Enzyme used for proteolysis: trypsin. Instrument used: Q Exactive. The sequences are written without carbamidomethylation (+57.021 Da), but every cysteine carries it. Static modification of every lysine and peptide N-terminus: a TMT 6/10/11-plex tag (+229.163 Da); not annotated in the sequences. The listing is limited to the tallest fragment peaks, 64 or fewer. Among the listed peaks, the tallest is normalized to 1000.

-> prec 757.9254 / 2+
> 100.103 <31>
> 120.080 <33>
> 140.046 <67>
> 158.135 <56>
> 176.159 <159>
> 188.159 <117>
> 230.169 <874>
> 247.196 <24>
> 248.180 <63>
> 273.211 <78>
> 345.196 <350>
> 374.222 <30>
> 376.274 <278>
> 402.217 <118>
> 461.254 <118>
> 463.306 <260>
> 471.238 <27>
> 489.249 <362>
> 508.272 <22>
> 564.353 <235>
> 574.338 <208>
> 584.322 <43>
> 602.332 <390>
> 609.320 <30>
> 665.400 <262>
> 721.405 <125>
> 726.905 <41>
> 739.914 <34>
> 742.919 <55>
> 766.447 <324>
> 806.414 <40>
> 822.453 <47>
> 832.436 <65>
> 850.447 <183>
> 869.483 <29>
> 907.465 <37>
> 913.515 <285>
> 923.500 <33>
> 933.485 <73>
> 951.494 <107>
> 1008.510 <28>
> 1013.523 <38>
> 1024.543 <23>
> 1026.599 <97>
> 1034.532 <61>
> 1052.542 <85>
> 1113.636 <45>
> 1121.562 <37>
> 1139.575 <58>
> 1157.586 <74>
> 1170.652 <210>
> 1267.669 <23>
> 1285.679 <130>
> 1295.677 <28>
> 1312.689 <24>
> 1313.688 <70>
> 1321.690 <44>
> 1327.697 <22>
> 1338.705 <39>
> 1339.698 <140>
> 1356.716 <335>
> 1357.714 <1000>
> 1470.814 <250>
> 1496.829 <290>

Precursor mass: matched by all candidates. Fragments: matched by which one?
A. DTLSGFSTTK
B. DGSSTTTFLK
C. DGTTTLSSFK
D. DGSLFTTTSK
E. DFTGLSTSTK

The answer is D. b and y ions that find a matching peak: 7 for A, 8 for B, 6 for C, 17 for D and 8 for E.

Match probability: 0.99
Fragment annotation: immonium F at 120.080, tag ion at 230.169, b1 at 345.196, a2 at 374.222, y1 at 376.274, b2 at 402.217, a3 at 461.254, y2 at 463.306, b3-H2O at 471.238, b3 at 489.249, y3 at 564.353, a4 at 574.338, b4-H2O at 584.322, b4 at 602.332, y4 at 665.400, y5 at 766.447, a6 at 822.453, b6-H2O at 832.436, b6 at 850.447, y6 at 913.515, a7 at 923.500, b7-H2O at 933.485, b7 at 951.494, a8 at 1024.543, y7 at 1026.599, b8-H2O at 1034.532, b8 at 1052.542, y8 at 1113.636, b9-H2O at 1121.562, b9 at 1139.575, y9 at 1170.652